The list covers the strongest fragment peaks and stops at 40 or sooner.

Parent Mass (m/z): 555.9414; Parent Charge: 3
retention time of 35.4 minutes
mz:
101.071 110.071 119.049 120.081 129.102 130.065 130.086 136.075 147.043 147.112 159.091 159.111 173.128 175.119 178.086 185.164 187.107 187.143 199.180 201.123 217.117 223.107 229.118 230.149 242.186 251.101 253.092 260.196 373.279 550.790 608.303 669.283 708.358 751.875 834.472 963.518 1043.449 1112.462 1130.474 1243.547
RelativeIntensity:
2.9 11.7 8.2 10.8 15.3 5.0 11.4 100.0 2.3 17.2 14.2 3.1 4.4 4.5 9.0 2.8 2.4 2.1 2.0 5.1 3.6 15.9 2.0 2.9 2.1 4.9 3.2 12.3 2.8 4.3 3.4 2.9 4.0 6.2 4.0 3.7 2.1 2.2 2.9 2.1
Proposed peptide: YSSIDHESSTWIIK (0.99)
Modified residues: none | Mass error: -1.3 ppm | Intensity explained: 78% | Bonds covered: 9 of 13 | Protein: NudC domain-containing protein 1 (NUDCD1, Q96RS6) | Position in protein: 326-339 | Organism: Homo sapiens | Neutral mass: 1664.802 Da | Order not fixed by the main ion series: S3-I4, S8-W11
Labelled peaks:
136.075 → immonium Y
147.112 → y1
223.107 → a2
129.102 → y1-H2O
159.091 → immonium W
260.196 → y2
110.071 → immonium H
130.086 → y1-NH3
751.875 → y13^2+
201.123 → internal-SI
251.101 → b2
173.128 → internal-SI-CO
550.790 → y9^2+
834.472 → y7
708.358 → y12^2+
963.518 → y8
608.303 → y10^2+
253.092 → internal-DH
373.279 → y3
187.143 → y3^2+
242.186 → y2-H2O
229.118 → internal-ID

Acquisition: The sample derives from Homo sapiens. Experimental condition: run type: fraction series; strain: HCCLM3; material: cells; health: hepatocellular carcinoma; method: Q Exactive, data-dependent LC-MS/MS. For these spectra the fragmentation method was HCD.